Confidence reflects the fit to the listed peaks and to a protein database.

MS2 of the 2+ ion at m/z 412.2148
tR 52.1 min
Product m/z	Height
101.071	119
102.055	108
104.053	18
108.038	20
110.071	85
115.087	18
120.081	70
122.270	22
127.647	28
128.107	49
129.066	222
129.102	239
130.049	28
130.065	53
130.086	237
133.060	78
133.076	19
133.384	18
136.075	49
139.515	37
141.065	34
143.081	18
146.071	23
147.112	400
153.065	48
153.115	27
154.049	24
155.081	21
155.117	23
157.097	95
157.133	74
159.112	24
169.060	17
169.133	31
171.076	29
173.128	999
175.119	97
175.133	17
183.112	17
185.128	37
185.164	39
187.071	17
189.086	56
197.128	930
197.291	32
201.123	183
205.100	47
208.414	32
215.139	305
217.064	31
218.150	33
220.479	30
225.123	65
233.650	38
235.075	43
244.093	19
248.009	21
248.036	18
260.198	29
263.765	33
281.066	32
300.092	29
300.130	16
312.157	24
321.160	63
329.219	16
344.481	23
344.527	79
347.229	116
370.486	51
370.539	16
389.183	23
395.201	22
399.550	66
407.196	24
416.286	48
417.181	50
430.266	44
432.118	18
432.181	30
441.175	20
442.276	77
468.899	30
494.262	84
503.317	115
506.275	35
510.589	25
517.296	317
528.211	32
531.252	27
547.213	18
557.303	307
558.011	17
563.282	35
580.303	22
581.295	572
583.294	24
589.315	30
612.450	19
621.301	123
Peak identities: 147.112 is y1; 260.198 is y2; 347.229 is y3; 494.262 is y4; 581.295 is y5; 129.102 is y1-H2O; 130.086 is y1-NH3; 329.219 is y3-H2O; 430.266 is y4-CH4SO; 517.296 is y5-CH4SO; 563.282 is y5-H2O; 225.123 is b2-H2O; 312.157 is b3-H2O; 102.055 is a1; 215.139 is a2; 104.053 is imm M
Best candidate: EISM[Oxidation]SIK (prob. 0.99)
PTMs: oxidation on M4; Chemical formula: C34H62N8O13S; Monoisotopic mass: 822.4157 Da; Precursor mass error: -0.8 ppm; Explained intensity: 31%; Bond coverage: 5 of 6; Neutral mass: 822.415 Da; Residues the ladder does not order: E1-I2

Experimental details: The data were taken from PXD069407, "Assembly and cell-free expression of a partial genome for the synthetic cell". Conditions of this sample: material: cell-free expression reaction (PURE system); time: 16 h at 37 °C; extract: tryptic digest. Proteins were cut into peptides with trypsin. The instrument in this experiment was Q Exactive.